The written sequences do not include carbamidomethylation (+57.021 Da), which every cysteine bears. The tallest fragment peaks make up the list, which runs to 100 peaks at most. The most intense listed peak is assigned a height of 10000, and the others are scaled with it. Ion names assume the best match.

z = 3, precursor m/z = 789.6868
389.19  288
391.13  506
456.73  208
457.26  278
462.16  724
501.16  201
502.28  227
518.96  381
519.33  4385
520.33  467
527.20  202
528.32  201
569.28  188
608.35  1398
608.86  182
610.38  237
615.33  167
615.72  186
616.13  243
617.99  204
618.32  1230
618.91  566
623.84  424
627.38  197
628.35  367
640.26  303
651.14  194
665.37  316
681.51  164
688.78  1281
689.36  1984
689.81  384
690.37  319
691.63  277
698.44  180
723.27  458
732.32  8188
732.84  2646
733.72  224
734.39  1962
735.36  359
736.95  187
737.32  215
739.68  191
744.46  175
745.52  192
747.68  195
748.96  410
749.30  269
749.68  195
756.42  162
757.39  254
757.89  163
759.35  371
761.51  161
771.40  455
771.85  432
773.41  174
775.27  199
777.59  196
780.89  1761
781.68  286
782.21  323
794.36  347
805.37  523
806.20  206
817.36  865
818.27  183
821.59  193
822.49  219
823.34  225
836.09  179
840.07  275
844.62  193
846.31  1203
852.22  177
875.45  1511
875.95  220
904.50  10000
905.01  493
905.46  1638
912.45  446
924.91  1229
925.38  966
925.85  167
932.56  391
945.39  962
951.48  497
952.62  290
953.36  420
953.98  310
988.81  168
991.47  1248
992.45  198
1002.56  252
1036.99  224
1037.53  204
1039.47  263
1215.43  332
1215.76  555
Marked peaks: {"y3": 391.13, "b4-H2O": 457.26, "y4": 462.16, "y5": 519.33, "y5 iso1": 520.33, "y6": 618.32, "y12++": 640.26, "y13++": 688.78, "y7": 689.36, "y14++": 732.32, "b6": 734.39, "b6 iso1": 735.36, "b7": 805.37, "b7 iso1": 806.20, "y16++": 817.36, "b16++": 875.45, "b8": 904.50, "b17++": 924.91, "b9": 991.47, "b9 iso1": 992.45}
Shortlist:
#1 FEPTCVAVSPDDTCVAVGATDR (prob. 90%)
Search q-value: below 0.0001; Source protein: Intraflagellar transport protein 122 homolog (AB1Y20_010272, A0AB34K4D8); Location: 454-475; Observed mass: 2366.039 Da; Order not fixed by the main ion series: F1-V6, D11-V15, T20-R22

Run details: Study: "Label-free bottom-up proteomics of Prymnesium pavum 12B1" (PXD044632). The analysed material came from Prymnesium parvum. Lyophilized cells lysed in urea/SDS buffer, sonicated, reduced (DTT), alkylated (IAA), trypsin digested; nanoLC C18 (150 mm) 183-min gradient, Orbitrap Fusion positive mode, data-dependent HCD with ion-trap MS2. Digestion enzyme: trypsin. These are CID spectra acquired on Orbitrap Fusion. Fragment tolerance: 0.5 m/z.